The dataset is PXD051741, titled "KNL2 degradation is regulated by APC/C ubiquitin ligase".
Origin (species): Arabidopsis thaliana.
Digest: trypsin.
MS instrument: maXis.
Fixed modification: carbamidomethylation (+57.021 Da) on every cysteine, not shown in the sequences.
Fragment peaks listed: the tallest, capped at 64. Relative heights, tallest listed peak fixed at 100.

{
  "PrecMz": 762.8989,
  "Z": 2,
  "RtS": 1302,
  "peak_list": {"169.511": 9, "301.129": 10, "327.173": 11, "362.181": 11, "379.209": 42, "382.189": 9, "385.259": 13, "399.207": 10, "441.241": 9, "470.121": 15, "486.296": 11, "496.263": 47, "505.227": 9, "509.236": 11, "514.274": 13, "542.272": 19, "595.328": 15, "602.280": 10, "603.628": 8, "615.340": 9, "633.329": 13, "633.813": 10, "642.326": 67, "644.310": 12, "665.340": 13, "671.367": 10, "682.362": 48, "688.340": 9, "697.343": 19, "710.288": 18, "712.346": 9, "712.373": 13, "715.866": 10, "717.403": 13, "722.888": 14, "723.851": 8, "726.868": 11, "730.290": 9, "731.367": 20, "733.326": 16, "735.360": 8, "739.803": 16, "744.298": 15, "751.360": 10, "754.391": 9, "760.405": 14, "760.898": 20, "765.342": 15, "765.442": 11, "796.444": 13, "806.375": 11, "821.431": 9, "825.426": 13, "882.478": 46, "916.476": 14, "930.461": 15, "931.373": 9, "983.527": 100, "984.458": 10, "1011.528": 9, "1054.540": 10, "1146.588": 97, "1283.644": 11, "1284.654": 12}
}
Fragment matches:
- 301.129: internal-HY
- 362.181: b3-NH3
- 379.209: b3
- 399.207: y3
- 496.263: y4
- 514.274: a4
- 542.272: b4
- 595.328: y5
- 633.329: y11-H2O(2+)
- 633.813: y11-NH3(2+)
- 642.326: y11(2+)
- 665.340: y6-NH3
- 682.362: y6
- 697.343: y12-H2O(2+)
- 712.346: b6-H2O
- 754.391: precursor-NH3(2+)
- 825.426: b7-H2O
- 882.478: y8
- 930.461: b8
- 983.527: y9
- 1011.528: b9-H2O
- 1146.588: y10
- 1283.644: y11
- 1284.654: y11 isotope
Hits:
* LQHYTSISVPSHR, 99%
Mods: none | Mass error: -0.8 ppm | Bonds covered: 8 of 12 | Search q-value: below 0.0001 | Observed mass: 1523.783 Da